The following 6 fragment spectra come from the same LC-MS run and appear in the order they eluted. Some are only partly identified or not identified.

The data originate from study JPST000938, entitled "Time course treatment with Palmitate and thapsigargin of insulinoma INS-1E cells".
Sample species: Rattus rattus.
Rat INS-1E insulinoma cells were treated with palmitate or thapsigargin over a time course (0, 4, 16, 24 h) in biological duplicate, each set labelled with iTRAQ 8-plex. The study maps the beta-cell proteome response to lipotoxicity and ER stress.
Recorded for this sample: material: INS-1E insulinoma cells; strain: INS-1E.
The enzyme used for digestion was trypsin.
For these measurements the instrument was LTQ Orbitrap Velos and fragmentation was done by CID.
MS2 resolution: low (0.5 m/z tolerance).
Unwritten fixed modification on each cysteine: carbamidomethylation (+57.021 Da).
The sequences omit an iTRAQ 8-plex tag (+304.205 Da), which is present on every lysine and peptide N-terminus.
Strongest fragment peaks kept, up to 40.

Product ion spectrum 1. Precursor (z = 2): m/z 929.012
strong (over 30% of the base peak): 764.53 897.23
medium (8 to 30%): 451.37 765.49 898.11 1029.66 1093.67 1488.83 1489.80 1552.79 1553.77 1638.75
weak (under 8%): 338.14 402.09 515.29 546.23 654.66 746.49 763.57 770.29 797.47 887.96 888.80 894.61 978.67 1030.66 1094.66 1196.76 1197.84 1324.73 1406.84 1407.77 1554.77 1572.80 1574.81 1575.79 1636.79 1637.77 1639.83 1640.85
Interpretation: unidentified

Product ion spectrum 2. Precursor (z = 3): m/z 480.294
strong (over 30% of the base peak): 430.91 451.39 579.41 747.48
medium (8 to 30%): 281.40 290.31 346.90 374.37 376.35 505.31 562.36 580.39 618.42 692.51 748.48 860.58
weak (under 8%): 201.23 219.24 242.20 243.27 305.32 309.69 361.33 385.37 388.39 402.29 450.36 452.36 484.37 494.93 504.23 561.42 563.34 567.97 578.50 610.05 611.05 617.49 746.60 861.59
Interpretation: AELEIQK - 80%; or AELELQK - 10%
The I/L forms fit the peaks equally well.
Assigned peaks, assuming the first: {"b(4)": 747.48, "y(1)": 451.39, "y(2)": 579.41, "b(5)++": 430.91, "y(2)-NH3": 562.36, "b(4)++": 374.37, "y(3)++": 346.90, "b(4) 13C": 748.48, "b(2)": 505.31, "b(5)": 860.58, "b(3)": 618.42, "y(2)++": 290.31, "y(3)": 692.51, "y(2) 13C": 580.39, "b(1)": 376.35, "y(2)-H2O": 561.42, "y(1) 13C": 452.36, "y(2)-NH3 13C": 563.34, "b(6)++": 494.93, "b(5) 13C": 861.59, "y(4)-H2O++": 402.29}

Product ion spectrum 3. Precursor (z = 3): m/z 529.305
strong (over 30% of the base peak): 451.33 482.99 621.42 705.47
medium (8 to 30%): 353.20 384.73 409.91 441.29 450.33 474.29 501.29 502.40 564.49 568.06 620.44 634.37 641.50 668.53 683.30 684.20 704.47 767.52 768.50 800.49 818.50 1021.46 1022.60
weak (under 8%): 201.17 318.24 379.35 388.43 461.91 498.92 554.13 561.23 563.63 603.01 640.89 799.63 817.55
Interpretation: EAEAIM(ox)GLK - 95%
Assigned peaks: {"y(1)": 451.33, "y(3)": 621.42, "b(6)++": 482.99, "b(4)": 705.47, "b(5)": 818.50, "b(7)": 1022.60, "y(4)": 768.50, "y(4)++": 384.73, "y(8)-H2O++ or b(8)++": 568.06, "y(2)": 564.49, "y(5)++": 441.29, "b(5)-H2O": 800.49, "b(5)++": 409.91, "b(6)-H2O++": 474.29, "b(4)++": 353.20, "b(3)": 634.37}

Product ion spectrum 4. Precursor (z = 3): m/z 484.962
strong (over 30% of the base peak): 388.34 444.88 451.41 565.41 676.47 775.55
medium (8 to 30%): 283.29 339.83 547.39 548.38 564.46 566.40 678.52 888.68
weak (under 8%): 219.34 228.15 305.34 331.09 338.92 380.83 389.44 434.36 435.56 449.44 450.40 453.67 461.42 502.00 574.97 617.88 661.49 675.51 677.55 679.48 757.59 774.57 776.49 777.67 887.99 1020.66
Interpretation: EIEVLNK - 90%
Assigned peaks: {"y(2)": 565.41, "b(4)": 775.55, "b(5)++": 444.88, "b(4)++": 388.34, "b(3)": 676.47, "y(1)": 451.41, "y(3)": 678.52, "y(2)-NH3": 548.38, "y(2)++": 283.29, "b(5)": 888.68, "y(3)++": 339.83, "y(2) 13C": 566.40, "b(2)": 547.39, "b(1)": 434.36, "b(4) 13C": 776.49, "y(3)-NH3": 661.49, "b(3) 13C": 677.55, "b(4)-H2O": 757.59, "y(3) 13C": 679.48}

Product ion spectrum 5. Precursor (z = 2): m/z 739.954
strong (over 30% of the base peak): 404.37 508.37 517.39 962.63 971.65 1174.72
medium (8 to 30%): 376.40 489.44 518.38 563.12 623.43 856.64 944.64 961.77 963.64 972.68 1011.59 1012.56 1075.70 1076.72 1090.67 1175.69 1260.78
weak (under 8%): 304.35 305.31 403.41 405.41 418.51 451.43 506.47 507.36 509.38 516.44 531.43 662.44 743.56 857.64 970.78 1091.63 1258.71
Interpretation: no peptide assigned

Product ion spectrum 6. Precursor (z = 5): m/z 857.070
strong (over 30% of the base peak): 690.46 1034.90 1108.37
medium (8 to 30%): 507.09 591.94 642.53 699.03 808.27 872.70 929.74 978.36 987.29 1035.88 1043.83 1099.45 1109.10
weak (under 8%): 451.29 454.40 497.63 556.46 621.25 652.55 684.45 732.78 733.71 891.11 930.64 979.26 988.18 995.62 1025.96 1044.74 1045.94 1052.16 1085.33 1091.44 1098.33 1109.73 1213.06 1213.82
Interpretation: no confident match